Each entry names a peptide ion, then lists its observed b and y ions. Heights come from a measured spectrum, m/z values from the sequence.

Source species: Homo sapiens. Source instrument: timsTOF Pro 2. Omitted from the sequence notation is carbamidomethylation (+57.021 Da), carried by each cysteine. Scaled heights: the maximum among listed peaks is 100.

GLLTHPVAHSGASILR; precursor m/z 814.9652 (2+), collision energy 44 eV
• 1244.686 → 85 [y12]
• 1107.627 → 78 [y11]
• 926.521 → 92 [b9]
• 911.506 → 34 [y9]
• 840.469 → 76 [y8]
• 703.410 → 69 [y7]
• 619.356 → 43 [b6]
• 616.378 → 100 [y6]
• 522.303 → 74 [b5]
• 488.319 → 91 [y4]

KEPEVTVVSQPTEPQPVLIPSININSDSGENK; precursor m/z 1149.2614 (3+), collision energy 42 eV
• 1374.650 → 85 [y13]
• 1097.584 → 86 [b10]
• 1077.481 → 100 [y10]
• 1036.567 → 68 [b19^2+]
• 1011.529 → 81 [y19^2+]
• 980.025 → 54 [b18^2+]
• 923.483 → 54 [b17^2+]
• 882.493 → 32 [b8]
• 583.309 → 54 [b5]

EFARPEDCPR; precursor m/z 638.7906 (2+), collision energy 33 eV
• 1005.409 → 30 [b8]
• 845.379 → 33 [b7]
• 773.325 → 50 [y6]
• 504.257 → 97 [b4]
• 432.202 → 100 [y3]